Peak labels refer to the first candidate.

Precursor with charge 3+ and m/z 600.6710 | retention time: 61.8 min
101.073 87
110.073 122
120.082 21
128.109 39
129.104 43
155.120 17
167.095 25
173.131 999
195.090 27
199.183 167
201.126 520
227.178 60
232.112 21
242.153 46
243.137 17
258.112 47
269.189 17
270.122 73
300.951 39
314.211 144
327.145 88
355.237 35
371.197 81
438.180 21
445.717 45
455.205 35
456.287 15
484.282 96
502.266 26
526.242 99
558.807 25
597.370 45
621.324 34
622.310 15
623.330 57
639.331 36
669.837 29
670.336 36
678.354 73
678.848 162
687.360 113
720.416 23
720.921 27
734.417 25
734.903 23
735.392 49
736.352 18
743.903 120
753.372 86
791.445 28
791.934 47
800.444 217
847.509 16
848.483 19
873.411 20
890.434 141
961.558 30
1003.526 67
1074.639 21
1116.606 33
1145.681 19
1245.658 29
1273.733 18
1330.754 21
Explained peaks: 270.122 y2; 327.145 y3; 455.205 y4; 526.242 y5; 639.331 y6; 753.372 y7; 890.434 y8; 445.717 y8^2+; 1003.526 y9; 502.266 y9^2+; 1116.606 y10; 558.807 y10^2+; 1245.658 y11; 623.330 y11^2+; 687.360 y12^2+; 743.903 y13^2+; 800.444 y14^2+; 201.126 b2; 314.211 b3; 438.180 y4-NH3; 622.310 y6-NH3; 736.352 y7-NH3; 873.411 y8-NH3; 678.354 y12-H2O^2+; 678.848 y12-NH3^2+; 734.903 y13-H2O^2+; 735.392 y13-NH3^2+; 791.445 y14-H2O^2+; 791.934 y14-NH3^2+; 173.131 a2; 167.095 GH-CO internal; 195.090 GH internal; 199.183 LI-CO internal; 227.178 LI internal; 242.153 IQ internal; 243.137 EL internal; 258.112 QE internal; 355.237 LIQ internal; 371.197 IQE internal; 484.282 LIQE internal; 101.073 immonium Q; 110.073 immonium H
Call: TVLIQELIHNIAQGHN, probability 99%
Modifications: none
Formula: C79H130N24O24
Precursor mass error: +12.3 ppm
Share of listed intensity explained: 88%
Bonds covered: 13 of 15
Precursor neutral mass: 1798.991 Da
Specificity: one end was not made by the enzyme
Order taken from the database: T1-V2, H15-N16

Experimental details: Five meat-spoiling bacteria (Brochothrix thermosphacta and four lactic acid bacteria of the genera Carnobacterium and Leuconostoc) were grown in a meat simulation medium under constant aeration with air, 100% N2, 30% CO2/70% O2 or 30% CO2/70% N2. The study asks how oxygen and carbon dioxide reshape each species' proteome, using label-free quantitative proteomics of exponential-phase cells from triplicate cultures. Conditions of this sample: material: bacterial cells; medium: meat simulation medium; time: exponential growth phase. Proteins were cut into peptides with trypsin. Mass spectrometer: Q Exactive HF-X. Fragmentation method: HCD.